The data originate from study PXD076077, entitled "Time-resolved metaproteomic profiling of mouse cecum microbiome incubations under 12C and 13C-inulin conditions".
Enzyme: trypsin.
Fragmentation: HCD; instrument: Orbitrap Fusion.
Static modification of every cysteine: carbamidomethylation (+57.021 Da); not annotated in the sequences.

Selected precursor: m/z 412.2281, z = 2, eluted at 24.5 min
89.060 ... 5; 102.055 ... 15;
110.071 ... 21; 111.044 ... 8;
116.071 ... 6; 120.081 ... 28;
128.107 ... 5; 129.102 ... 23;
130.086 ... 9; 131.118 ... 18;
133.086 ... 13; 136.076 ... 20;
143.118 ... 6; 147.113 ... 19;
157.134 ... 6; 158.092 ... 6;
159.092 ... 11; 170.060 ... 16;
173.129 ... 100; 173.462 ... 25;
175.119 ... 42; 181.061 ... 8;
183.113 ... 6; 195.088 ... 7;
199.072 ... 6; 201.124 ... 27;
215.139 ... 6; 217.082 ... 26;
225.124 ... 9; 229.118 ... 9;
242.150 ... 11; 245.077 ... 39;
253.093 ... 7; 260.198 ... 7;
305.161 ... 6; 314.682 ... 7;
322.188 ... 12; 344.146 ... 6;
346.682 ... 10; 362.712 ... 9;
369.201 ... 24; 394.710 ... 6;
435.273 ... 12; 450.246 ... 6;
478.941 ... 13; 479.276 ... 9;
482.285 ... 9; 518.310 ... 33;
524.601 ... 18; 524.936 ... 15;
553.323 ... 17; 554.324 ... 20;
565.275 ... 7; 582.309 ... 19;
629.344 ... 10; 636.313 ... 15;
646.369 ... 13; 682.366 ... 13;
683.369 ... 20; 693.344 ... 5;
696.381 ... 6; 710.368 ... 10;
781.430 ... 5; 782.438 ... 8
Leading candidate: LGAPYFR
Estimated confidence: tentative, 50%
Competing matches: LAGM(+15.99)FLR [doubtful, 5%]
The evidence is split between these peptides.
Precursor neutral mass: 822.442 Da
Labelled peaks (top candidate): 175.12 is y1, 322.19 is y2, 582.31 is y4, 710.37 is y6, 242.15 is b3, 158.09 is y1-NH3, 305.16 is y2-NH3, 565.28 is y4-NH3, 636.31 is y5-NH3, 693.34 is y6-NH3, 143.12 is a2, 120.08 is imm F, 136.08 is imm Y